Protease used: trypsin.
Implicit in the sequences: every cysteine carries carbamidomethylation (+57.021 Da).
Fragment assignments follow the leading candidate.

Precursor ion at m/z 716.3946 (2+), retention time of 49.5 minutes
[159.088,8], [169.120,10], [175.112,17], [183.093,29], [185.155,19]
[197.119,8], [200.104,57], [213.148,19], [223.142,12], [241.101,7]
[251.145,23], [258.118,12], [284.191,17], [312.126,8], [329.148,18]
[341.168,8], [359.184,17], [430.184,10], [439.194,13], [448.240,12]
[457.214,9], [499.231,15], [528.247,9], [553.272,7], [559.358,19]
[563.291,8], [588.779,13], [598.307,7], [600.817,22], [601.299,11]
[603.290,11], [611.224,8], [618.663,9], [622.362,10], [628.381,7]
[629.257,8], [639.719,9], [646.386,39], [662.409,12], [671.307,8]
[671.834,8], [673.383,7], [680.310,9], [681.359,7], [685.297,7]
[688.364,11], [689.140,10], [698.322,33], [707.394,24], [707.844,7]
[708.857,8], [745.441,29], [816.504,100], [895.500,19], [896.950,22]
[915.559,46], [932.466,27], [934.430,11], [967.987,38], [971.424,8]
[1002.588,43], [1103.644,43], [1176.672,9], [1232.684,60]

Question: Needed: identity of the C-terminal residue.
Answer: R, that is, arginine.

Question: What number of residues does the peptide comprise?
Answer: Number of residues: 14.

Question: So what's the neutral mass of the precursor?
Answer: 1430.775 Da; that is (m/z − 1.00728) times 2.

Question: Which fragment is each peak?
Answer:
y5 559.358
y6 646.386
y8 816.504
y9 915.559
y10 1002.588
y11 1103.644
y12 1232.684
b2 200.104
b3 329.148
y6-H2O 628.381
parent-H2O 2+ 707.394

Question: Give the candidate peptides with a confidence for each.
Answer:
- AQETSVAVSSLLAR, secure

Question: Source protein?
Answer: WD domain, G-beta repeat-containing protein (TGME49_248290, S8G9M5), residues 1069 to 1082.

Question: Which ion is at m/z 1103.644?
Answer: Ion y11 is the peak at m/z 1103.644: the last 11 residues (TSVAVSSLLAR), charge 1+.

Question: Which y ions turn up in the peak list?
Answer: y5, y6, y8, y9, y10, y11 and y12.

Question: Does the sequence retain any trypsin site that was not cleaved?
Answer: No.